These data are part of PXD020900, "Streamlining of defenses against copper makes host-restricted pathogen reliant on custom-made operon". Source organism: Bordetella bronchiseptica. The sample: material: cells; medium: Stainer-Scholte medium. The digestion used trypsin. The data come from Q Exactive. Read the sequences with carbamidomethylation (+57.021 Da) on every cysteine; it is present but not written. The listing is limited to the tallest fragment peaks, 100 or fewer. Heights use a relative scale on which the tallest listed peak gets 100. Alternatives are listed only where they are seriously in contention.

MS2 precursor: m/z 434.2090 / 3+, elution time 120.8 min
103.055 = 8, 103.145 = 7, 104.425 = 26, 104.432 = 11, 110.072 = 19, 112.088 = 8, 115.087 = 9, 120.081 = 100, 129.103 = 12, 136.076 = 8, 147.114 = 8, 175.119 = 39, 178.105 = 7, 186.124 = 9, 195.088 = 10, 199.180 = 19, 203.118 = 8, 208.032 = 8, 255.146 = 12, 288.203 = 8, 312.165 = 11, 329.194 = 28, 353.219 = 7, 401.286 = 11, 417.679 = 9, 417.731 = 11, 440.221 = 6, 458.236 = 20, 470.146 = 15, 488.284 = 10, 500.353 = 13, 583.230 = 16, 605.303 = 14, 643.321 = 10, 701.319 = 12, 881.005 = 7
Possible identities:
* DCHGLLFEGPR, probability 0.99
Modifications: only the fixed ones | Molecular formula: C56H85N17O17S | Theoretical neutral mass: 1299.6030 Da | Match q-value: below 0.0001 | Organism: Bordetella bronchiseptica | Residues whose order the peaks leave open: D1-G4, G9-P10
What each peak is:
110.072  immonium H
112.088  immonium R-NH3
120.081  immonium F
175.119  y1
195.088  int. HG
255.146  y2-NH3
312.165  y3-NH3
329.194  y3
440.221  y4-H2O
458.236  y4
470.146  b4
583.230  b5
605.303  y5